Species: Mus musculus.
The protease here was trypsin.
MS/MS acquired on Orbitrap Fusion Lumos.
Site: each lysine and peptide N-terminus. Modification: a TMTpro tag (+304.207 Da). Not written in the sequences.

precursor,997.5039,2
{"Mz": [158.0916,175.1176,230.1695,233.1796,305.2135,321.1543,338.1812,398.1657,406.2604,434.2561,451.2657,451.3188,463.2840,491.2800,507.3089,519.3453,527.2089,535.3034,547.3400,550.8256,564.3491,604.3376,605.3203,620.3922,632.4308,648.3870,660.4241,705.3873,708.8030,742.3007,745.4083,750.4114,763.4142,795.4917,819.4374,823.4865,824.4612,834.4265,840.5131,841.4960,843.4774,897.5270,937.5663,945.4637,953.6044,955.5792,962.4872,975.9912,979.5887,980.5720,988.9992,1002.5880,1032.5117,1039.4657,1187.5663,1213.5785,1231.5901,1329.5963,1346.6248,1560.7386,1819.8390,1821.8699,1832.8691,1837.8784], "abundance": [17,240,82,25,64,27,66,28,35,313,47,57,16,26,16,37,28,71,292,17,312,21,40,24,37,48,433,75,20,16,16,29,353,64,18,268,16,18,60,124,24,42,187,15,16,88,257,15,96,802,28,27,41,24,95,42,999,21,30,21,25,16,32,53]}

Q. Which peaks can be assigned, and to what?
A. 175.1176: y1 +R; 604.3376: y5; 705.3873: y6 +T; 834.4265: y7 +E; 962.4872: y8 +Q; 1231.5901: y11 +PGD; 1346.6248: y12 +D; 1560.7386: y14 +TL; 434.2561: b1 +E; 535.3034: b2 +T; 648.3870: b3 +L; 763.4142: b4 +D; 1032.5117: b7 +PGD; 158.0916: y1-NH3; 945.4637: y8-NH3; 1213.5785: y11-H2O; 1329.5963: y12-NH3; 745.4083: b4-H2O; 406.2604: a1; 507.3089: a2; 620.3922: a3; 988.9992: parent-NH3^2+; 398.1657: internal PGDQ; 527.2089: internal PGDQE; 305.2135: intact tag

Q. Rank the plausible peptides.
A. ETLDPGDQETNTTIR (confidence 99%)